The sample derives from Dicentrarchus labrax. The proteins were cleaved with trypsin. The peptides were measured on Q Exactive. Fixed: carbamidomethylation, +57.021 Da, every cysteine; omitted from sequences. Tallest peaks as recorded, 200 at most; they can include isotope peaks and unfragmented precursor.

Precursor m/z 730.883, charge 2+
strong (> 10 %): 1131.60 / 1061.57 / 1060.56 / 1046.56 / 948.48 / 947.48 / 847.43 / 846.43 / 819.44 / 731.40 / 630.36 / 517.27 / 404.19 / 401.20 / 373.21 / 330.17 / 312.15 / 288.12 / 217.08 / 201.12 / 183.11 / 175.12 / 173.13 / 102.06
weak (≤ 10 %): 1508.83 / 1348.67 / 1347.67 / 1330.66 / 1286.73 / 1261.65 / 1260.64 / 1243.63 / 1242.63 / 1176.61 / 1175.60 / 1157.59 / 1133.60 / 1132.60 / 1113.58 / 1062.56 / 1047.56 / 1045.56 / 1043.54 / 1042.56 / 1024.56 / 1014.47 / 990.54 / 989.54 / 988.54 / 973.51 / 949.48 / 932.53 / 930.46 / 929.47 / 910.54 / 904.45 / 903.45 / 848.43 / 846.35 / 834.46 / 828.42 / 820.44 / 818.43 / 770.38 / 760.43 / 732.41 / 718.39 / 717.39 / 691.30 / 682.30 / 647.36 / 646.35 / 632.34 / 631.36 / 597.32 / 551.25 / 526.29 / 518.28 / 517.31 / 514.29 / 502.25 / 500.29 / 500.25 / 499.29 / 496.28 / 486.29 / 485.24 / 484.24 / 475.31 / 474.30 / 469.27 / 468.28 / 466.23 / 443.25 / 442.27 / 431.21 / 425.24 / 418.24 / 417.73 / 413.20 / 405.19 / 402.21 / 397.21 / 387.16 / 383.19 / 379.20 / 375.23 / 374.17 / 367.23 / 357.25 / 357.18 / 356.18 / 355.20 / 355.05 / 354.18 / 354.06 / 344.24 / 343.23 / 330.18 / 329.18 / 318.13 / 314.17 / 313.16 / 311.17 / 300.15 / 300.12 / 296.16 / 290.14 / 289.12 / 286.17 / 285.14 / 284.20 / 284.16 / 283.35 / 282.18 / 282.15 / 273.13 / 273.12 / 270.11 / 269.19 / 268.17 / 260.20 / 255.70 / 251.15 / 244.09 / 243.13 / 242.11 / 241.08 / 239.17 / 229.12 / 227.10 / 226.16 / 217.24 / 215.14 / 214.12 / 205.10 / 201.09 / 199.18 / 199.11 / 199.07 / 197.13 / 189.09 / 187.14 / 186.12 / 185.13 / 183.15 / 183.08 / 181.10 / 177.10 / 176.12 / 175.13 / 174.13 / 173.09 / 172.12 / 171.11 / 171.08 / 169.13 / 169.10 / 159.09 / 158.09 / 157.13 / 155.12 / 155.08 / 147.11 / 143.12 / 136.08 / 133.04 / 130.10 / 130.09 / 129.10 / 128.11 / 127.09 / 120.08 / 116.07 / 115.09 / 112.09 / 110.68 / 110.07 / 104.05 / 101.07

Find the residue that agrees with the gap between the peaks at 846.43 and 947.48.
The peaks are 101.05 apart, matching threonine (T) with residue mass 101.05.

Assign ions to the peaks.
175.12 y1, 290.14 y2, 404.19 y3, 517.27 y4, 630.36 y5, 846.43 y7, 947.48 y8, 1060.56 y9, 1131.60 y10, 1260.64 y11, 1347.67 y12, 201.12 b2, 330.17 b3, 401.20 b4, 514.29 b5, 158.09 y1-17, 273.12 y2-17, 387.16 y3-17, 500.25 y4-17, 828.42 y7-18, 929.47 y8-18, 1042.56 y9-18, 1043.54 y9-17, 1113.58 y10-18, 1242.63 y11-18, 183.11 b2-18, 312.15 b3-18, 383.19 b4-18, 496.28 b5-18, 597.32 b6-18, 173.13 a2, 373.21 a4, 486.29 a5, 157.13 internal AI-28, 173.09 internal EA-28, 183.08 internal EA-18, 185.13 internal AI, 187.14 internal IT-28, 189.09 internal SE-28, 197.13 internal IT-18, 199.07 internal SE-18, 201.09 internal EA, 215.14 internal IT, 217.08 internal SE, 268.17 internal AIT-18, 270.11 internal SEA-18, 286.17 internal AIT, 288.12 internal SEA, 296.16 internal EAI-18, 300.12 internal TDT-18, 314.17 internal EAI, 318.13 internal TDT, 431.21 internal ITDT, 442.27 internal TLIN, 443.25 internal DTLI, 102.06 immonium E, 112.09 immonium R-17, 174.13 a2 iso1, 176.12 y1 iso1, 289.12 internal SEA iso1, 313.16 b3-18 iso1, 402.21 b4 iso1, 405.19 y3 iso1, 518.28 y4 iso1, 631.36 y5 iso1, 847.43 y7 iso1, 848.43 y7 iso2, 948.48 y8 iso1, 949.48 y8 iso2, 1061.57 y9 iso1, 1062.56 y9 iso2, 1132.60 y10 iso1, 1133.60 y10 iso2, 1243.63 y11-18 iso1, 1261.65 y11 iso1, 1348.67 y12 iso1

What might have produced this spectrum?
ISEAITDTLINDR (secure, 99%)
Looks chimeric with: LGIEGGITAGDVTVR/2 at m/z 729.40, with 171.11 b2, 284.20 b3, 375.23 y3, 474.30 y4, 646.35 y6, 717.39 y7, 818.43 y8, 988.54 y10, 1045.56 y11